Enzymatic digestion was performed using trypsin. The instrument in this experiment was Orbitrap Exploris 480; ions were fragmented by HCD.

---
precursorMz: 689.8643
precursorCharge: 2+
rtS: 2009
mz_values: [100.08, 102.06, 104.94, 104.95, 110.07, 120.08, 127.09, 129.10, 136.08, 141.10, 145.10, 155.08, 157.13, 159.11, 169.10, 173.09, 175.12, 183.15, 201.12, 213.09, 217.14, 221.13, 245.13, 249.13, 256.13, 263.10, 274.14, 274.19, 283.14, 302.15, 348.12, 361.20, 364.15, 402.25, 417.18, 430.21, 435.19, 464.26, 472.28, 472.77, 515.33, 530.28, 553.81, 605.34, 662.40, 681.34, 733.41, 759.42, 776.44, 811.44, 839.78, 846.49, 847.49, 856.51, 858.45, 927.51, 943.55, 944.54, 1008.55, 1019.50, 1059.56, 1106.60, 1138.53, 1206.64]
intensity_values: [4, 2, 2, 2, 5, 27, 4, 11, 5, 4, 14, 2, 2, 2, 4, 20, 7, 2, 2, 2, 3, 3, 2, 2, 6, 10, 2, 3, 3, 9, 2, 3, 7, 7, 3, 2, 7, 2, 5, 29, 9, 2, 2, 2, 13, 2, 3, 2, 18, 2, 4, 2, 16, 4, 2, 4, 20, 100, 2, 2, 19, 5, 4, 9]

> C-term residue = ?
The residue is arginine (R).

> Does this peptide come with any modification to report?
The answer is no.

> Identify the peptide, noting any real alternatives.
ATFDPANFIQVR (prob. 0.99)

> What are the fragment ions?
  175.12 y1 +R
  274.19 y2 +V
  402.25 y3 +Q
  515.33 y4 +I
  662.40 y5 +F
  776.44 y6 +N
  847.49 y7 +A
  944.54 y8 +P
  472.77 y8++
  1059.56 y9 +D
  530.28 y9++
  1206.64 y10 +F
  173.09 b2 +AT
  435.19 b4 +FD
  759.42 y6-NH3
  927.51 y8-NH3
  464.26 y8-NH3++
  155.08 b2-H2O
  302.15 b3-H2O
  417.18 b4-H2O
  145.10 a2
  681.34 p-NH3++
  141.10 internal-PA-CO
  169.10 internal-PA
  213.09 internal-DP
  221.13 internal-TF-CO
  249.13 internal-TF
  263.10 internal-FD
  283.14 internal-PAN
  364.15 internal-TFD
  430.21 internal-PANF
  120.08 Imm-F
Likely co-fragmented peptide: SSVYPLQMLSVR (2+), giving b3 274.14, y5 605.34, y6 733.41, y7 846.49, y8 943.55, y9 1106.60